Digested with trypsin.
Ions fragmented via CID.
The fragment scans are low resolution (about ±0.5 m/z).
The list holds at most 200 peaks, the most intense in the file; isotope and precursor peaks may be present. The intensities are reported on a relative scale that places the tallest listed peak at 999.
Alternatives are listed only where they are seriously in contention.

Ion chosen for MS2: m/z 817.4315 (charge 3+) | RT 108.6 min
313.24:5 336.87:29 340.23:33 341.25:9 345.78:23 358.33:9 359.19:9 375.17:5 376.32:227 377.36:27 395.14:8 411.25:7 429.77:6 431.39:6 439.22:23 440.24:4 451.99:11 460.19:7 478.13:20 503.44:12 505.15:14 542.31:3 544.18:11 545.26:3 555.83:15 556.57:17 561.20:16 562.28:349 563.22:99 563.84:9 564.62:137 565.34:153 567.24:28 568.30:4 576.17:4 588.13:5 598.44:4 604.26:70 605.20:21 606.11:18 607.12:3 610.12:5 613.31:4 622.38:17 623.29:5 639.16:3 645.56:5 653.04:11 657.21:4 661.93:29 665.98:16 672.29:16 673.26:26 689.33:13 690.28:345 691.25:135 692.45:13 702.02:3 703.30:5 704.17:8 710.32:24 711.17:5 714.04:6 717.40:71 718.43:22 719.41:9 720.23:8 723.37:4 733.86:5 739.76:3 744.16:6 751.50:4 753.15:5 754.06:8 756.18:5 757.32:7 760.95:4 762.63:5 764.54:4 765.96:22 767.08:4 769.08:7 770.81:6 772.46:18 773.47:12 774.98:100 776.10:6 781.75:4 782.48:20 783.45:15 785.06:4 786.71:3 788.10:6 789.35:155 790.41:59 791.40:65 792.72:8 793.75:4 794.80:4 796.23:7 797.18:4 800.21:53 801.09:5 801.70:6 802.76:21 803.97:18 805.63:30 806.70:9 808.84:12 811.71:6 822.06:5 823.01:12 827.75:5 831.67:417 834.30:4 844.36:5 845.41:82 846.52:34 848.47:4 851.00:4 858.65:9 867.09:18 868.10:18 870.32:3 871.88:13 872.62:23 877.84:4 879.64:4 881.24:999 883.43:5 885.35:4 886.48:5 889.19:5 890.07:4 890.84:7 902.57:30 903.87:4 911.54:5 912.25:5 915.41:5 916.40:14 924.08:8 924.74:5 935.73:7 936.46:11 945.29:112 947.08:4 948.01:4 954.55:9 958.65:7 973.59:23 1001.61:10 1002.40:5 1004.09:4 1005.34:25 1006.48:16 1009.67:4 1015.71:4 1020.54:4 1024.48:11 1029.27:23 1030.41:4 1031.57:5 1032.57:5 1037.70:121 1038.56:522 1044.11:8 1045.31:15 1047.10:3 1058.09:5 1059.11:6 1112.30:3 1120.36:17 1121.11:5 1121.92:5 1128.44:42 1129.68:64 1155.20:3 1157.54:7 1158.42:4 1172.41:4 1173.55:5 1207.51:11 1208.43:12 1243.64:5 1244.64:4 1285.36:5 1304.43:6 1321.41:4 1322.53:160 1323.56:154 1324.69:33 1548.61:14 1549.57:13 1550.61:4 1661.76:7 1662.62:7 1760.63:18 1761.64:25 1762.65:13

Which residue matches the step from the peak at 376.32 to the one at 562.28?
Spacing 185.96 -> tryptophan (W), residue mass 186.08.

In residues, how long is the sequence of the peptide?
It has 16 residues.

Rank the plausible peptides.
(tmt)-QFVLQC(cam)DSDPELVQWK(tmt)
Est. probability: 0.99

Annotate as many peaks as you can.
345.78 is y(3)++, 376.32 is y(1), 377.36 is y(1) iso1, 562.28 is y(2), 563.22 is y(2) iso1, 564.62 is y(7)++, 604.26 is b(3), 605.20 is b(3) iso1, 661.93 is b(9)++, 673.26 is y(3)-NH3, 690.28 is y(3), 691.25 is y(3) iso1, 710.32 is b(10)++, 717.40 is b(4), 718.43 is b(4) iso1, 765.96 is b(11)-H2O++, 774.98 is b(11)++, 789.35 is y(4), 790.41 is y(4) iso1, 831.67 is b(12)++, 845.41 is b(5), 846.52 is b(5) iso1, 881.24 is b(13)++, 902.57 is y(5), 945.29 is b(14)++, 973.59 is y(14)++, 1005.34 is b(6), 1006.48 is b(6) iso1, 1037.70 is b(15)++ or y(15)-H2O++, 1128.44 is y(7), 1322.53 is b(9), 1323.56 is b(9) iso1

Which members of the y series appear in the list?
y1, y2, y3, y4, y5, y7 and y14.

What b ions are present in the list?
b3, b4, b5, b6, b9, b10, b11, b12, b13 and b14.